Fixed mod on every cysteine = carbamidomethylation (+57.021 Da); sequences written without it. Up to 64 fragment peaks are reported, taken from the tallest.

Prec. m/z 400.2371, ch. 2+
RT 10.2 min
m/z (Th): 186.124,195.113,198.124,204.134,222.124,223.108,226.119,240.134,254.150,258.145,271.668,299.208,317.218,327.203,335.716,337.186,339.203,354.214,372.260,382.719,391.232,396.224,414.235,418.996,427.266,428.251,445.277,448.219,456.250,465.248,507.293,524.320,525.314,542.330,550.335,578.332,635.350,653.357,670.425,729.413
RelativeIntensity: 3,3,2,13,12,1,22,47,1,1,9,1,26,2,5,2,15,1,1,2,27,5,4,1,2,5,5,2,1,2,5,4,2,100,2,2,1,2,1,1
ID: EKPQLGK
Est. probability: 0.99
Modifications: none
Share of listed intensity explained: 87%
Bond coverage: 6 of 6
Protein match: Co-chaperonin GroES (groES, O67942)
Residues: 34-40
Protein's organism: Aquifex aeolicus
Ion assignments:
  542.330 y5
  240.134 b2-H2O
  391.232 precursor-H2O++
  317.218 y3
  226.119 PQ internal
  339.203 PQL internal
  204.134 y2
  271.668 y5++
  445.277 y4
  396.224 PQLG internal
  428.251 y4-NH3
  335.716 y6++
  186.124 y2-H2O
  578.332 b5-H2O
  327.203 a3
  427.266 y4-H2O
  198.124 PQ-CO internal
  465.248 b4-H2O
  337.186 b3-H2O
  653.357 b6
  635.350 b6-H2O
  670.425 y6
  258.145 b2
  299.208 y3-H2O
  354.214 KPQ internal

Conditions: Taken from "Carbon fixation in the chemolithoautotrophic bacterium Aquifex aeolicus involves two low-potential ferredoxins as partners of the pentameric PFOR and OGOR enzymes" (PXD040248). Sample organism: Aquifex aeolicus. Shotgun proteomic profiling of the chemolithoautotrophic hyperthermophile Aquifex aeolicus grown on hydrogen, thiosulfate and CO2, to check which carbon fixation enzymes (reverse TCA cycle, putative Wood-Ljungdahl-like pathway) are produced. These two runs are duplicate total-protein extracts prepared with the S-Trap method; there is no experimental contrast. The sample: strain: VF5; material: cells; medium: SME mineral medium with H2/CO2 and thiosulfate; time: late exponential phase; extract: soluble fraction. Peptides were generated by digestion with trypsin. Fragmentation: HCD; instrument: Q Exactive.